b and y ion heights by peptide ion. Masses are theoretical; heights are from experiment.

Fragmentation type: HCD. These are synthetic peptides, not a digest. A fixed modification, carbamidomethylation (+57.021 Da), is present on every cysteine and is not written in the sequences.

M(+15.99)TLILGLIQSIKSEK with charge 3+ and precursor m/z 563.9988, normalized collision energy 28
147.113[10] [y(1)+]
249.090[35] [b(2)+]
276.155[2] [y(2)+]
346.203[4] [y(6)++]
362.174[20] [b(3)+]
363.187[11] [y(3)+]
410.232[6] [y(7)++]
466.774[13] [y(8)++]
475.258[8] [b(4)+]
491.282[6] [y(4)+]
523.316[7] [y(9)++]
551.827[62] [y(10)++]
588.343[3] [b(5)+]
604.366[5] [y(5)+]
608.369[100] [y(11)++]
645.364[7] [b(6)+]
664.911[78] [y(12)++]
691.398[26] [y(6)+]
721.453[59] [y(13)++]
758.448[9] [b(7)+]
771.977[13] [y(14)++]
819.457[28] [y(7)+]
871.532[2] [b(8)+]
932.541[13] [y(8)+]
1045.625[2] [y(9)+]
1102.647[10] [y(10)+]
1215.731[4] [y(11)+]

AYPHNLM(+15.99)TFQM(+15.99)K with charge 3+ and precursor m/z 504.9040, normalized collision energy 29
147.113[11] [y(1)+]
294.148[14] [y(2)+]
422.207[7] [y(3)+]
569.275[12] [y(4)+]
583.262[4] [b(5)+]
591.276[31] [y(9)++]
610.282[1] [b(10)++]
639.802[100] [y(10)++]
670.323[23] [y(5)+]
696.346[5] [b(6)+]
721.334[5] [y(11)++]
817.358[6] [y(6)+]
843.382[1] [b(7)+]
930.442[5] [y(7)+]
1044.485[19] [y(8)+]

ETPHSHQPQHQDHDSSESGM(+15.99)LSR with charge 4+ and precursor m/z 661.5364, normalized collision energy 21
587.916[25] [b(15)+++]
609.596[25] [y(16)+++]
659.941[75] [b(17)+++]
666.324[50] [y(6)+]
805.016[100] [y(21)+++]

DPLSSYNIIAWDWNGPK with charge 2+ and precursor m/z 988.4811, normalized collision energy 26
213.087[11] [b(2)+]
244.166[2] [y(2)+]
301.187[9] [y(3)+]
326.171[25] [b(3)+]
413.203[24] [b(4)+]
415.230[8] [y(4)+]
500.235[6] [b(5)+]
601.309[14] [y(5)+]
663.298[13] [b(6)+]
716.336[34] [y(6)+]
738.867[2] [y(12)++]
777.341[25] [b(7)+]
882.441[5] [y(15)++]
890.425[58] [b(8)+]
902.416[58] [y(7)+]
930.968[8] [y(16)++]
973.453[95] [y(8)+]
1003.509[26] [b(9)+]
1074.547[19] [b(10)+]
1086.537[100] [y(9)+]
1199.621[26] [y(10)+]
1260.626[8] [b(11)+]
1313.664[45] [y(11)+]
1375.653[2] [b(12)+]
1476.727[26] [y(12)+]
1563.759[32] [y(13)+]
1650.791[31] [y(14)+]
1763.875[2] [y(15)+]

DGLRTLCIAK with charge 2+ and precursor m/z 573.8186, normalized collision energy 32
147.113[40] [y(1)+]
173.056[1] [b(2)+]
218.150[44] [y(2)+]
286.140[2] [b(3)+]
328.690[3] [b(6)++]
331.234[8] [y(3)+]
408.705[22] [b(7)++]
442.241[4] [b(4)+]
465.247[2] [b(8)++]
491.265[5] [y(4)+]
516.305[100] [y(9)++]
543.289[3] [b(5)+]
604.349[2] [y(5)+]
656.373[23] [b(6)+]
705.396[5] [y(6)+]
816.403[58] [b(7)+]
861.497[2] [y(7)+]
929.487[34] [b(8)+]
1000.524[34] [b(9)+]

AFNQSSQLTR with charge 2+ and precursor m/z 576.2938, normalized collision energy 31
175.119[25] [y(1)+]
219.113[32] [b(2)+]
276.167[20] [y(2)+]
333.156[5] [b(3)+]
389.251[16] [y(3)+]
461.214[2] [b(4)+]
467.241[5] [y(8)++]
517.309[14] [y(4)+]
604.341[42] [y(5)+]
691.373[100] [y(6)+]
819.432[52] [y(7)+]
876.421[16] [b(8)+]
933.475[86] [y(8)+]

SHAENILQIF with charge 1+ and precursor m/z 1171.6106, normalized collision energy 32
225.098[32] [b(2)+]
296.135[28] [b(3)+]
425.178[29] [b(4)+]
539.221[71] [b(5)+]
652.305[100] [b(6)+]
765.389[49] [b(7)+]
893.448[47] [b(8)+]
1006.532[21] [b(9)+]

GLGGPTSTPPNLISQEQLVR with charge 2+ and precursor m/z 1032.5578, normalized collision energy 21
171.113[2] [b(2)+]
175.119[14] [y(1)+]
274.187[5] [y(2)+]
285.156[1] [b(4)+]
387.271[3] [y(3)+]
483.256[7] [b(6)+]
515.330[4] [y(4)+]
570.288[10] [b(7)+]
644.373[4] [y(5)+]
671.336[39] [b(8)+]
697.394[21] [y(12)++]
768.389[2] [b(9)+]
772.431[2] [y(6)+]
859.463[21] [y(7)+]
890.484[15] [y(16)++]
918.994[8] [y(17)++]
947.505[17] [y(18)++]
972.547[6] [y(8)+]
979.484[4] [b(11)+]
1085.631[3] [y(9)+]
1092.568[2] [b(12)+]
1205.652[9] [b(13)+]
1296.727[5] [y(11)+]
1393.780[100] [y(12)+]
1494.828[12] [y(13)+]
1549.786[2] [b(16)+]
1581.859[5] [y(14)+]
1889.997[4] [b(19)+]

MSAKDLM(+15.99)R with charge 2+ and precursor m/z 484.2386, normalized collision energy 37
175.119[44] [y(1)+]
219.080[46] [b(2)+]
290.117[7] [b(3)+]
322.154[8] [y(2)+]
339.684[49] [y(5)++]
375.202[31] [y(6)++]
418.212[7] [b(4)+]
418.718[59] [y(7)++]
435.238[44] [y(3)+]
533.239[14] [b(5)+]
550.265[100] [y(4)+]
646.323[3] [b(6)+]
678.360[44] [y(5)+]
749.397[32] [y(6)+]
836.429[36] [y(7)+]

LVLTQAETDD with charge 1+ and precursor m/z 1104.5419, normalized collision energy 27
213.160[44] [b(2)+]
249.072[4] [y(2)+]
326.244[39] [b(3)+]
350.119[15] [y(3)+]
427.292[40] [b(4)+]
479.162[11] [y(4)+]
550.199[24] [y(5)+]
555.350[62] [b(5)+]
626.387[100] [b(6)+]
678.258[49] [y(6)+]
755.430[71] [b(7)+]
779.305[49] [y(7)+]
856.477[32] [b(8)+]
892.389[34] [y(8)+]
971.504[33] [b(9)+]
991.458[2] [y(9)+]

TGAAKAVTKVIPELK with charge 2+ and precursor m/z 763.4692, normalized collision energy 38
147.113[27] [y(1)+]
159.076[41] [b(2)+]
230.114[78] [b(3)+]
260.197[58] [y(2)+]
301.151[23] [b(4)+]
389.239[6] [y(3)+]
429.246[10] [b(5)+]
464.285[6] [b(10)++]
486.292[100] [y(4)+]
500.283[30] [b(6)+]
599.351[30] [b(7)+]
613.398[3] [y(11)++]
698.445[9] [y(6)+]
700.399[9] [b(8)+]
826.540[4] [y(7)+]
828.494[7] [b(9)+]
927.587[20] [y(8)+]
1026.656[5] [y(9)+]
1040.646[7] [b(11)+]
1097.693[7] [y(10)+]

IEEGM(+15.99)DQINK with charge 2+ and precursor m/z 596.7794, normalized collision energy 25
147.113[9] [y(1)+]
243.134[90] [b(2)+]
261.156[22] [y(2)+]
372.177[13] [b(3)+]
374.240[8] [y(3)+]
411.195[2] [y(7)++]
429.198[2] [b(4)+]
475.716[15] [y(8)++]
502.298[7] [y(4)+]
540.237[16] [y(9)++]
576.233[2] [b(5)+]
617.325[9] [y(5)+]
691.260[3] [b(6)+]
764.361[4] [y(6)+]
819.319[5] [b(7)+]
821.382[35] [y(7)+]
932.403[15] [b(8)+]
950.425[100] [y(8)+]
1046.446[4] [b(9)+]
1079.467[23] [y(9)+]

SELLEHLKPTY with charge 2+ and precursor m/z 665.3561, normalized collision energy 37
182.081[9] [y(1)+]
217.082[100] [b(2)+]
283.129[20] [y(2)+]
330.166[42] [b(3)+]
379.713[5] [y(6)++]
380.182[81] [y(3)+]
443.250[6] [b(4)+]
444.235[3] [y(7)++]
500.777[2] [y(8)++]
508.277[30] [y(4)+]
557.319[2] [y(9)++]
572.293[6] [b(5)+]
621.361[11] [y(5)+]
709.352[18] [b(6)+]
758.420[9] [y(6)+]
822.436[11] [b(7)+]
887.462[6] [y(7)+]
950.531[4] [b(8)+]
1000.546[3] [y(8)+]

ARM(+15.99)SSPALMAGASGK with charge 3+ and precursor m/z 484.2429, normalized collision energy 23
147.113[3] [y(1)+]
204.134[3] [y(2)+]
245.635[2] [y(6)++]
275.126[4] [b(5)++]
291.166[7] [y(3)+]
311.155[16] [y(7)++]
323.652[16] [b(6)++]
359.171[22] [b(7)++]
362.203[5] [y(4)+]
367.697[10] [y(8)++]
415.713[52] [b(8)++]
419.225[62] [y(5)+]
451.742[20] [y(10)++]
481.233[25] [b(9)++]
490.262[100] [y(6)+]
516.752[8] [b(10)++]
545.263[3] [b(11)++]
549.245[20] [b(5)+]
621.302[84] [y(7)+]
717.335[71] [b(7)+]
734.387[28] [y(8)+]
805.424[6] [y(9)+]
830.419[61] [b(8)+]
902.476[6] [y(10)+]
961.459[3] [b(9)+]